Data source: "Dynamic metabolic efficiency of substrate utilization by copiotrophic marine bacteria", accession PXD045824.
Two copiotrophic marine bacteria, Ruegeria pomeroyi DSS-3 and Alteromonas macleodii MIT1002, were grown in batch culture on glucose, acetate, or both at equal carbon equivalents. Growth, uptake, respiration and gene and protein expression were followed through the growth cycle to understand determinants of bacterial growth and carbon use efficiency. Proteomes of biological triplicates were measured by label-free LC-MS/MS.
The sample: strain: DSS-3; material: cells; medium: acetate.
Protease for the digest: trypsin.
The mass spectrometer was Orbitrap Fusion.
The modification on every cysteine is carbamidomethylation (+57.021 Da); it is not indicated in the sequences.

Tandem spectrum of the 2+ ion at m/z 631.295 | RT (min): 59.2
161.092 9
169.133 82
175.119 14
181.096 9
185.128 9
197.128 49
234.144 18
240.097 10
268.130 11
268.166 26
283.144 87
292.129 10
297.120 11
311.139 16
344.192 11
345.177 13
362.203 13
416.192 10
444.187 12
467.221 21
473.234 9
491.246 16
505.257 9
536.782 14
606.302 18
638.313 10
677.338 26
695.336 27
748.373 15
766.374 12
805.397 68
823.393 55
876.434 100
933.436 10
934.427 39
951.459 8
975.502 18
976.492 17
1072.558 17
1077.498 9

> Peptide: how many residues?
11 residues in total.

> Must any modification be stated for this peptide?
The answer is no.

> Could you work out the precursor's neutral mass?
Using (m/z − 1.00728) × 2, the mass is 1260.575 Da.

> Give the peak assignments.
234.144: y2, 362.203: y3, 491.246: y4, 638.313: y5, 695.336: y6, 766.374: y7, 823.393: y8, 951.459: y9, 311.139: b2, 344.192: y3-H2O, 345.177: y3-NH3, 473.234: y4-H2O, 933.436: y9-H2O, 934.427: y9-NH3, 467.221: y9-H2O++, 283.144: a2, 292.129: internal YQ

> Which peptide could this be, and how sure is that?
{"FYQGAGFEQSK": "99%"}
Probably co-isolated: STPVAGAATAMAGR, charge 2, m/z 630.82; its peaks: 175.119: y1, 505.257: y5, 606.302: y6, 677.338: y7, 748.373: y8, 805.397: y9, 876.434: y10, 975.502: y11, 1072.558: y12